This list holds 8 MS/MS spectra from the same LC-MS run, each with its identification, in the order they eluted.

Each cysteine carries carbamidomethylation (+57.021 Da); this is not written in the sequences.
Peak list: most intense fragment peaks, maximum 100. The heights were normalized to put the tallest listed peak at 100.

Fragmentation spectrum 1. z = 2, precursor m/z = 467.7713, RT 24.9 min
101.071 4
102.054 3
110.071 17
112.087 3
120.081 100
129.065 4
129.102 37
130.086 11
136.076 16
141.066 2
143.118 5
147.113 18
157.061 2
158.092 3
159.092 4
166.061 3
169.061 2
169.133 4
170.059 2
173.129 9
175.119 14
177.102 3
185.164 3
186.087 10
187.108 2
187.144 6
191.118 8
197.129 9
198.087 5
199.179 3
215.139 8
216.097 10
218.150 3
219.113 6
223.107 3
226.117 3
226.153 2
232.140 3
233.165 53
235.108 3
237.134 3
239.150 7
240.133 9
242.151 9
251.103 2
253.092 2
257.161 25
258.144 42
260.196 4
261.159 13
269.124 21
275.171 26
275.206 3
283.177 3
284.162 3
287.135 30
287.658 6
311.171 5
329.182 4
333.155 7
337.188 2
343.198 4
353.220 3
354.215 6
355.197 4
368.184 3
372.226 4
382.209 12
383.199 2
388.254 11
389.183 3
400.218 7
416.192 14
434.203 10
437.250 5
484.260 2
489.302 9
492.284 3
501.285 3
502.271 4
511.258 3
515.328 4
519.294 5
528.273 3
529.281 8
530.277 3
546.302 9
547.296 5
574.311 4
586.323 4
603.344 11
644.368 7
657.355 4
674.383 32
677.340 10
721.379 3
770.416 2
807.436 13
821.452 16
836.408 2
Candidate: IFANTIQK, probability 0.99
Modifications: none
Precursor mass error: -0.3 ppm
Explained intensity: 66%
Ions assigned: F immonium at 120.081; a2 at 233.165; y2-NH3 at 258.144; y1-H2O at 129.102; y6 at 674.383; int ANT at 287.135; y2 at 275.171; y2-H2O at 257.161; int ANT-H2O at 269.124; y1 at 147.113; y7 at 821.452; b2 at 261.159; y3 at 388.254; y5 at 603.344; y1-NH3 at 130.086; int AN at 186.087; int NT at 216.097; int FANT at 434.203; int IQ at 242.151; y4 at 489.302; int TI-H2O at 197.129; int FA-CO at 191.118; int TI at 215.139; b5-H2O at 529.281; int ANTI at 400.218; int FAN at 333.155; int TI-CO at 187.144; int FA at 219.113; int NT-H2O at 198.087; int TIQ at 343.198; y5-NH3 at 586.323; y6-NH3 2+ at 329.182; y6-NH3 at 657.355; Q immonium at 101.071; int AN-CO at 158.092; b7-H2O at 770.416

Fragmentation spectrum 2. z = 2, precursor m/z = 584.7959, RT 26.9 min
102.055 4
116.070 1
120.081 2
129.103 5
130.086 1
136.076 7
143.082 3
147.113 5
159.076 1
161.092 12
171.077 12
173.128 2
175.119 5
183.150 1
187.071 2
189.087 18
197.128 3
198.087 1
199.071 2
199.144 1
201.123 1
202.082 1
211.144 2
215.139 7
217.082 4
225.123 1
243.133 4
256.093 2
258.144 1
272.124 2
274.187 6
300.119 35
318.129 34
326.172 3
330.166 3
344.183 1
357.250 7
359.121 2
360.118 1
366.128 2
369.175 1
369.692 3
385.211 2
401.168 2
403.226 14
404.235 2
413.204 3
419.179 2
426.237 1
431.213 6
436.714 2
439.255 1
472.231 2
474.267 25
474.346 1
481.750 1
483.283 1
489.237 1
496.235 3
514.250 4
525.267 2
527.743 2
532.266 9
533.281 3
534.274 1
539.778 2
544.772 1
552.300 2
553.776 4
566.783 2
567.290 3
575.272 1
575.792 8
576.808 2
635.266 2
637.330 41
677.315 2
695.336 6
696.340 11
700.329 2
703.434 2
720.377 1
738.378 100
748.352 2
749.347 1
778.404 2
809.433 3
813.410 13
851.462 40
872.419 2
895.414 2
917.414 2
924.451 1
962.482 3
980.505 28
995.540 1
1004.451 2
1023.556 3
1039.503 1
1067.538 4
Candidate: TSEITYAEVR, probability 0.99
Modifications: none
Precursor mass error: +0.1 ppm
Explained intensity: 75%
Ions assigned: y6 at 738.378; y5 at 637.330; y7 at 851.462; b3-H2O at 300.119; b3 at 318.129; y8 at 980.505; y4 at 474.267; b2 at 189.087; y3 at 403.226; b2-H2O at 171.077; a2 at 161.092; b5 at 532.266; precursor-H2O 2+ at 575.792; Y immonium at 136.076; int IT at 215.139; b4 at 431.213; y2 at 274.187; y1 at 175.119; int SE at 217.082; int EI at 243.133; y9 at 1067.538; b5-H2O at 514.250; E immonium at 102.055; b4-H2O at 413.204; y6 2+ at 369.692; int SEI at 330.166; int IT-H2O at 197.128; int EIT-H2O at 326.172; int SE-H2O at 199.071; b7-H2O at 748.352; b6-H2O at 677.315; y9-H2O 2+ at 525.267; int EIT at 344.183; y9 2+ at 534.274; y7 2+ at 426.237; y8-H2O 2+ at 481.750; int EI-H2O at 225.123

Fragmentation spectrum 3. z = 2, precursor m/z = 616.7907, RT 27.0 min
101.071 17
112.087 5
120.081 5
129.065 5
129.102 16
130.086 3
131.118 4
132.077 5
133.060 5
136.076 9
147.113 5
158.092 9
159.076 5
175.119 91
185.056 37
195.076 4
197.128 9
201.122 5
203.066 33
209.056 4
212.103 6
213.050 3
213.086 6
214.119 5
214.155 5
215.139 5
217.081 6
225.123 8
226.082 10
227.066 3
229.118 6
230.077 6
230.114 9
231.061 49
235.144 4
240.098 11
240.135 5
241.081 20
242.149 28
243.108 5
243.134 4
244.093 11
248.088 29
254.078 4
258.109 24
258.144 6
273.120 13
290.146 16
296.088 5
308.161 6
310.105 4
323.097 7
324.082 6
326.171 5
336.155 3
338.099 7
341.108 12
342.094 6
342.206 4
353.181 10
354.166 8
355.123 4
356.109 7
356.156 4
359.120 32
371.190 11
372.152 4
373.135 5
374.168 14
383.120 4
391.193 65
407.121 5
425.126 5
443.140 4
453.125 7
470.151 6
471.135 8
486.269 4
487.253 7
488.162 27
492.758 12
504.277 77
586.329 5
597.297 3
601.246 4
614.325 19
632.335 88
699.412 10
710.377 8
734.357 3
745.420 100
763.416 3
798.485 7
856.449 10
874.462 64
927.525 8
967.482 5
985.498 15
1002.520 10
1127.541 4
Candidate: DDQELQITDR, probability 0.99
Modifications: none
Precursor mass error: -1.0 ppm
Explained intensity: 72%
Ions assigned: y6 at 745.420; y1 at 175.119; y5 at 632.335; y4 at 504.277; y3 at 391.193; y7 at 874.462; b2 at 231.061; a2 at 203.066; b3 at 359.120; int LQ at 242.149; b4 at 488.162; int QE at 258.109; y5-H2O at 614.325; Q immonium at 101.071; y2 at 290.146; y8-NH3 at 985.498; y3-NH3 at 374.168; y2-NH3 at 273.120; y8-H2O 2+ at 492.758; b3-H2O at 341.108; int QE-H2O at 240.098; int DQ at 244.093; int QEL at 371.190; int QEL-H2O at 353.181; y8 at 1002.520; y7-H2O at 856.449; int IT-H2O at 197.128; int QE-CO at 230.114; y1-NH3 at 158.092; int EL-H2O at 225.123; b4-NH3 at 471.135; y4-NH3 at 487.253; int TD at 217.081; b4-H2O at 470.151; y5-NH3 2+ at 308.161; b3-NH3 at 342.094; int LQ-CO at 214.155; int DQE at 373.135; R-NH3 immonium at 112.087; int IT at 215.139; b5 at 601.246; int EL at 243.134; int DQE-H2O at 355.123; y4-H2O at 486.269; b2-H2O at 213.050

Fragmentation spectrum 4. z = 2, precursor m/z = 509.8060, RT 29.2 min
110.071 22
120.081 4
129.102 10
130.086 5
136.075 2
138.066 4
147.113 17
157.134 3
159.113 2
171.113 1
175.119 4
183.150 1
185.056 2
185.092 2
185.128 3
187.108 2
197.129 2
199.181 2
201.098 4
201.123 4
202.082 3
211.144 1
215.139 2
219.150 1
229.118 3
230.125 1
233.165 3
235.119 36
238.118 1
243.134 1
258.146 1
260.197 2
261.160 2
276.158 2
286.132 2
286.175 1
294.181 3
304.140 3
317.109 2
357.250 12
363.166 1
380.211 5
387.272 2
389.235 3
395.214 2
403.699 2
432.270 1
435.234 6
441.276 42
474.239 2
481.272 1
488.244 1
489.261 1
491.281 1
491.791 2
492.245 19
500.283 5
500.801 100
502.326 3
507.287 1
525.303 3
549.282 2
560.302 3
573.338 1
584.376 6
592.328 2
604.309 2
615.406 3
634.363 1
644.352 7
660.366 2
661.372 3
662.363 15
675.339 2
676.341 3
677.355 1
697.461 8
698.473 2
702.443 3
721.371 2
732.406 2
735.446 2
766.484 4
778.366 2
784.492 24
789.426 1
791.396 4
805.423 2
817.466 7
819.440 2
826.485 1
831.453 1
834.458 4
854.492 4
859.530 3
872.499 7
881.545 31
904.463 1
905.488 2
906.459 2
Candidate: HPSLGGLPIK, probability 0.99
Modifications: none
Precursor mass error: +0.3 ppm
Explained intensity: 69%
Ions assigned: precursor-H2O 2+ at 500.801; y9 2+ at 441.276; b2 at 235.119; y9 at 881.545; y8 at 784.492; H immonium at 110.071; y1 at 147.113; b7 at 662.363; y3 at 357.250; y1-H2O at 129.102; y7 at 697.461; b9 at 872.499; b7-H2O at 644.352; y6 at 584.376; b4 at 435.234; y1-NH3 at 130.086; b8 2+ at 380.211; b9-H2O at 854.492; y8-H2O at 766.484; int SL at 201.123; int PSLGGL at 525.303; b3-H2O at 304.140; int PS at 185.092; y2 at 260.197; b6 at 549.282; a7 at 634.363; int SLG at 258.146; int LP-CO at 183.150; int LG at 171.113; int LP at 211.144; y9-H2O 2+ at 432.270

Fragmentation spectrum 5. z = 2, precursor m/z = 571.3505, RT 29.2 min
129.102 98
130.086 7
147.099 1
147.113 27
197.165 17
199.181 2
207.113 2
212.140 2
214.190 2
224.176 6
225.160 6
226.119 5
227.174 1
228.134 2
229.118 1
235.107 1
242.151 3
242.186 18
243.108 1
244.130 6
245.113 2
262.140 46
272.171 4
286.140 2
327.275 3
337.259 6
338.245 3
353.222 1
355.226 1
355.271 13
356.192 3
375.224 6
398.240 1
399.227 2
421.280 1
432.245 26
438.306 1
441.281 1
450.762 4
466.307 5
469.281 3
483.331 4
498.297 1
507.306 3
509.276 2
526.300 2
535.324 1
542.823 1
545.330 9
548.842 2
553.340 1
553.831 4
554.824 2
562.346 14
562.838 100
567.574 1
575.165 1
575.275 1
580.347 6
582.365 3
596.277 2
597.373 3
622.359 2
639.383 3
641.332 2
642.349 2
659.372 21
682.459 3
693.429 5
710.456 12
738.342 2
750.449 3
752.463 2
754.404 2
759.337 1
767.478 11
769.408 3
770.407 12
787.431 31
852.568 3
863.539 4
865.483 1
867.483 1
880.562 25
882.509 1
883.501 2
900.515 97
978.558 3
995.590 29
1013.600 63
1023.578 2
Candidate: KLLQNIGIDK, probability 0.99
Modifications: none
Precursor mass error: -0.2 ppm
Explained intensity: 90%
Ions assigned: precursor-NH3 2+ at 562.838; y1-H2O at 129.102; y8 at 900.515; y9 at 1013.600; y2 at 262.140; y7 at 787.431; b9 at 995.590; y1 at 147.113; y4 at 432.245; b8 at 880.562; y6 at 659.372; b2 at 242.186; precursor-H2O 2+ at 562.346; b3 at 355.271; y7-NH3 at 770.407; b6 at 710.456; b7 at 767.478; y5 at 545.330; y1-NH3 at 130.086; b2-NH3 at 225.160; b5-NH3 at 580.347; y2-H2O at 244.130; b3-H2O at 337.259; y3 at 375.224; b2-H2O at 224.176; b4-NH3 at 466.307; b6-NH3 at 693.429; b8-NH3 at 863.539; b4 at 483.331; y8 2+ at 450.762; b5 at 597.373; a3 at 327.275; b9-NH3 at 978.558; b7-NH3 at 750.449; a8 at 852.568; b3-NH3 at 338.245; a6 at 682.459; int LQN at 356.192; int LQ at 242.151; y9 2+ at 507.306; y2-NH3 at 245.113; a2 at 214.190; y6-NH3 at 642.349; int GID at 286.140; int LL-CO at 199.181; int NI at 228.134; int IGID at 399.227; y8-H2O at 882.509; int ID at 229.118; int LL at 227.174; int NIGI at 398.240; b9 2+ at 498.297; int QN at 243.108

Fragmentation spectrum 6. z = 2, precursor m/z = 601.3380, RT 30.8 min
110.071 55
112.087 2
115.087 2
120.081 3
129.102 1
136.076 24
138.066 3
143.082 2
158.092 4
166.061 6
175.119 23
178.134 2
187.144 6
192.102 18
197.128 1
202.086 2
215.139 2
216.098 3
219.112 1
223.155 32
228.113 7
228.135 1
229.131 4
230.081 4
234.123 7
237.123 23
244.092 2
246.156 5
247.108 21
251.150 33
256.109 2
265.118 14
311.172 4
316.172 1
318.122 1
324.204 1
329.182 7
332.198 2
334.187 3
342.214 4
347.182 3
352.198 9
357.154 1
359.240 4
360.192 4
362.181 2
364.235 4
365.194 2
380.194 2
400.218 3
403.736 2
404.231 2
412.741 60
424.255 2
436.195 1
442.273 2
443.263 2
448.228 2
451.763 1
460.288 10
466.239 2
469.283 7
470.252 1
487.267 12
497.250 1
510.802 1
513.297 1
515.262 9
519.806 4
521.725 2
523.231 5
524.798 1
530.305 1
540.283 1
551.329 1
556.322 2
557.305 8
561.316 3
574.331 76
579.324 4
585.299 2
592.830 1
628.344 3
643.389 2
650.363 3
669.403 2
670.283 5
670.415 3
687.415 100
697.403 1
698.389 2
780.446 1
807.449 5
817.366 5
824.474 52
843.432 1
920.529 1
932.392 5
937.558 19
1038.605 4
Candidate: YTLHINTLAR, probability 0.99
Modifications: none
Precursor mass error: -0.0 ppm
Explained intensity: 84%
Ions assigned: y6 at 687.415; y5 at 574.331; y7 2+ at 412.741; H immonium at 110.071; y7 at 824.474; int LH at 251.150; int LH-CO at 223.155; Y immonium at 136.076; a2 at 237.123; y1 at 175.119; b2-H2O at 247.108; y8 at 937.558; b2 at 265.118; a4 at 487.267; y4 at 460.288; b4 at 515.262; int TLH at 352.198; y5-NH3 at 557.305; int INT at 329.182; y8 2+ at 469.283; int TL-CO at 187.144; y2 at 246.156; y7-NH3 at 807.449; int LHI at 364.235; y3 at 359.240; y2-NH3 at 229.131; y9 2+ at 519.806; y1-NH3 at 158.092; b3-H2O at 360.192; int INT-H2O at 311.172; y9 at 1038.605; y3-NH3 at 342.214; int NT at 216.098; b5 at 628.344; int NTLA at 400.218; int TLH-H2O at 334.187; y7-NH3 2+ at 404.231; y5-H2O at 556.322; y6-H2O at 669.403; int HINT at 466.239; y4-NH3 at 443.263; int HIN at 365.194; y7-H2O 2+ at 403.736; R-NH3 immonium at 112.087; int TL at 215.139; y4-H2O at 442.273; int IN at 228.135; b4-H2O at 497.250; int TL-H2O at 197.128; precursor-NH3 2+ at 592.830; y8-NH3 at 920.529; y9-H2O 2+ at 510.802; b8-NH3 2+ at 470.252; b7 at 843.432
Probably co-isolated: AAQDFFSTCR, charge 2, m/z 601.77; its peaks: b2 at 143.082; y3 at 436.195; y4 at 523.231; y6 at 817.366; y7 at 932.392

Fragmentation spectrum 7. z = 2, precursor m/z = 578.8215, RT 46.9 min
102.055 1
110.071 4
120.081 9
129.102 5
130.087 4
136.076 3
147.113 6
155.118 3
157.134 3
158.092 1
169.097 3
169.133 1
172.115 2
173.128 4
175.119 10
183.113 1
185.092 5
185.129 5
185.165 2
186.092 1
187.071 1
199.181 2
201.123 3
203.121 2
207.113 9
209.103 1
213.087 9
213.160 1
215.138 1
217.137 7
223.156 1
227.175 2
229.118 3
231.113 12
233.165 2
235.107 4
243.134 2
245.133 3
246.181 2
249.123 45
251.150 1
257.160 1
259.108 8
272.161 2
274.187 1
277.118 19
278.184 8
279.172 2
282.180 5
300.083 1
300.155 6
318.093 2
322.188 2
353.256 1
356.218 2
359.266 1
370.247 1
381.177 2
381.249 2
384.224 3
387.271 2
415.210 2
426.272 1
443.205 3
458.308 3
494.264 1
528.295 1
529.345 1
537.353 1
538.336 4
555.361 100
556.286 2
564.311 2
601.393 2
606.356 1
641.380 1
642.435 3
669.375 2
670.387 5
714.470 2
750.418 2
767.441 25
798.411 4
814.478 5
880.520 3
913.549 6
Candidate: EFLPDPALVR, probability 0.99
Modifications: none
Precursor mass error: -0.3 ppm
Explained intensity: 65%
Ions assigned: y5 at 555.361; a2 at 249.123; y7 at 767.441; b2 at 277.118; y1 at 175.119; F immonium at 120.081; int PD at 213.087; y5 2+ at 278.184; b2-H2O at 259.108; int PAL at 282.180; int PD-CO at 185.092; int AL at 185.129; y6 at 670.387; y5-NH3 at 538.336; y7 2+ at 384.224; y8 at 880.520; int PA at 169.097; int AL-CO at 157.134; y4 at 458.308; y3 at 387.271; int LV-CO at 185.165; int PALV at 381.249; int PDPA at 381.177; y7-NH3 at 750.418; y2 at 274.187; y2-NH3 at 257.160; int PDPAL at 494.264; y3-NH3 at 370.247; y1-NH3 at 158.092; int LV at 213.160; a1 at 102.055

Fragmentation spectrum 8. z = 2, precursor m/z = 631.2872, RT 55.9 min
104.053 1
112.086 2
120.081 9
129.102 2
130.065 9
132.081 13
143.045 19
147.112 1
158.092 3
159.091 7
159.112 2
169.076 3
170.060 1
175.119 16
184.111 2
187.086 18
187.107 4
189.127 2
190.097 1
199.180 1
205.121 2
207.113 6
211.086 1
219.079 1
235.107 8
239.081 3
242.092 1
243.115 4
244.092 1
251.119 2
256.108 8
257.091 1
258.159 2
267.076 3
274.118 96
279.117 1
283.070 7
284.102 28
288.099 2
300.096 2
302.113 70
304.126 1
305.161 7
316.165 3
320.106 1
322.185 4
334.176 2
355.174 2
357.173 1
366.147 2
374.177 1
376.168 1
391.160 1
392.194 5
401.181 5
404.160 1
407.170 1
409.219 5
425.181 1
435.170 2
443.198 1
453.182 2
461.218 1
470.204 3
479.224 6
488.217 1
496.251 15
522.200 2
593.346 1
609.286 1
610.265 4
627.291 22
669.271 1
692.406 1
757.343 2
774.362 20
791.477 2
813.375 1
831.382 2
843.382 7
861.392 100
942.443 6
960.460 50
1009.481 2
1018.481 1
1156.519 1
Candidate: DWVSFMSSFR, probability 0.99
Modifications: none
Precursor mass error: +0.1 ppm
Explained intensity: 78%
Ions assigned: y7 at 861.392; a2 at 274.118; b2 at 302.113; y8 at 960.460; b2-H2O at 284.102; y5 at 627.291; y6 at 774.362; y1 at 175.119; y4 at 496.251; F immonium at 120.081; int SF at 235.107; W immonium at 159.091; y2-NH3 at 305.161; y7-H2O at 843.382; int SF-CO at 207.113; y4-NH3 at 479.224; y8-H2O at 942.443; y3 at 409.219; y3-NH3 at 392.194; b3 at 401.181; y5-NH3 at 610.265; y2 at 322.185; int VS at 187.107; y1-NH3 at 158.092; int VSF-H2O at 316.165; b4-H2O at 470.204; int SFM at 366.147; int VS-CO at 159.112; int SFMS at 453.182; int FM-CO at 251.119; int VSF at 334.176; R-NH3 immonium at 112.086; int FM at 279.117; int MS at 219.079; M immonium at 104.053; b4 at 488.217; y5-H2O at 609.286

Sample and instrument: How were the ions fragmented? By HCD. These are synthetic peptides, not a digest.